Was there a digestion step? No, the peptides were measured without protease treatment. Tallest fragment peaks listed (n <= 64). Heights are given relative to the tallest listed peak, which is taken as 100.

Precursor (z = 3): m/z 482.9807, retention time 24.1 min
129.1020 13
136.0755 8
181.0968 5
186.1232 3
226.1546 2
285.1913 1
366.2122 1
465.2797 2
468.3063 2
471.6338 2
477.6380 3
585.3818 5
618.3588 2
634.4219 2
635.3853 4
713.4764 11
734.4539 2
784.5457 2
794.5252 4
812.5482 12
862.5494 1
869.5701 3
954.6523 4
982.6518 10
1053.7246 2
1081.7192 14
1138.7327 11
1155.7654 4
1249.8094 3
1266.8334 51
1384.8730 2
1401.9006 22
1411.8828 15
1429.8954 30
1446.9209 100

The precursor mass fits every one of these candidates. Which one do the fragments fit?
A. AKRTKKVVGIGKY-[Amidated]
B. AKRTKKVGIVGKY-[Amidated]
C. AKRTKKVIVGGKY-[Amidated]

Option: B; peptide: AKRTKKVGIVGKY-[Amidated]. Matched b and y ions stand at 11 for A, 14 for B and 11 for C.

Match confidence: very strong, 99%
Assigned peaks:
precursor	1446.9209
b12	1266.8334
b10	1081.7192
b7	812.5482
b11	1138.7327
b6	713.4764
b9	982.6518
imm Y	136.0755
y1	181.0968
b5	585.3818
y6	635.3853
a9	954.6523
b8	869.5701
b12-NH3	1249.8094
GK internal	186.1232
a10	1053.7246
y6-NH3	618.3588
a7	784.5457
y7	734.4539
y4	465.2797
y3	366.2122
KVG internal	285.1913
y8	862.5494